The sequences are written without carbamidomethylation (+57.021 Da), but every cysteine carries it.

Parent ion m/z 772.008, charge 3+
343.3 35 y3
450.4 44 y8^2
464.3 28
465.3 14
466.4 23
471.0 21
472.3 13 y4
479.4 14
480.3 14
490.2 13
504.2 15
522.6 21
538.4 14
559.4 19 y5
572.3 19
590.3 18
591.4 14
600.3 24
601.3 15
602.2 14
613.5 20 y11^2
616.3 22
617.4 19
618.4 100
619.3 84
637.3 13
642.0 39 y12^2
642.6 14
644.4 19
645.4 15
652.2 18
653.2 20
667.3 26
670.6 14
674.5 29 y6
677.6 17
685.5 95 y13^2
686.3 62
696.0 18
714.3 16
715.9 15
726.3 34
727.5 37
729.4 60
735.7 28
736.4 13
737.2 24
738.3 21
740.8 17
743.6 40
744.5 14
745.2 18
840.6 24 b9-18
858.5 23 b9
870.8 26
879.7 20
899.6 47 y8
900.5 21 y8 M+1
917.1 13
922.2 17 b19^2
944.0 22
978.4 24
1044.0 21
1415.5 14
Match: EVAEEGTAASSGPDNPQDSEPAR
How sure: strong, 90%
Other contenders: none close
Modified residues: none
Backbone bonds with an ion: 9 of 22
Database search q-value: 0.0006
Protein match: Splicing factor Cactin C-terminal domain-containing protein (TCDM_09512, V5APW4)
Residues: 243-265
Stretches of unproven order: E1-A9, P13-N15, P16-Q17, P21-R23

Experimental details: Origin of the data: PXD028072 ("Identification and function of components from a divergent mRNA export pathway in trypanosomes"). This sample is of Trypanosoma cruzi Dm28c origin. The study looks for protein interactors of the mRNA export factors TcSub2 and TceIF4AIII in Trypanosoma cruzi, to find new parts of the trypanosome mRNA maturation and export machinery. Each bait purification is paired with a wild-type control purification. Affinity-purified proteins were run into 4–12% NuPAGE gel, silver-stained, excised and digested in-gel with trypsin; peptides were analysed by nano LC-MS/MS on C18 with an Orbitrap (data-dependent CID). Sample conditions: strain: Dm28c; treatment: pull-down bait TceIF4AIII. Protease for the digest: trypsin. The spectra were recorded on LTQ Orbitrap XL ETD. Fragment masses are of low resolution, good to about 0.5 m/z.